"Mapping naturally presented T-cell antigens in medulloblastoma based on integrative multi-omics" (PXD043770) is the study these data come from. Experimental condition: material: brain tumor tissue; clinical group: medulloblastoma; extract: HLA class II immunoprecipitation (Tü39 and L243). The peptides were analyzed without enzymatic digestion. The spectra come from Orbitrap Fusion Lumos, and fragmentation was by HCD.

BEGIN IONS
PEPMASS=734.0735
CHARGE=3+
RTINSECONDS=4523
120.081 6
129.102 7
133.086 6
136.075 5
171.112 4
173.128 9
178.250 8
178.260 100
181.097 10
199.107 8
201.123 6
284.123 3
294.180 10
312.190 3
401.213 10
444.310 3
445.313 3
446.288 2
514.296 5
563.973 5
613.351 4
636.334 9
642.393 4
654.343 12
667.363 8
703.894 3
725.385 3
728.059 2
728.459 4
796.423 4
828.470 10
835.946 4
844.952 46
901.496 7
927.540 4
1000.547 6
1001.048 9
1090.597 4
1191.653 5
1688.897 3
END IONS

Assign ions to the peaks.
mz,ion
401.213,y3
514.296,y4
642.393,y5
828.470,y6
927.540,y7
1090.597,y8
1191.653,y9
796.423,y13(2+)
1688.897,y14
844.952,y14(2+)
901.496,y15(2+)
1000.547,y17(2+)
667.363,y17(3+)
201.123,b2
835.946,y14-H2O(2+)
173.128,a2
728.059,p-H2O(3+)
284.123,internal-PGE
294.180,internal-PTL-H2O
312.190,internal-PTL
136.075,imm. Y
1001.048,y17(2+) 13C

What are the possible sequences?
VTPTLPGETLTYVWKIPER, 99%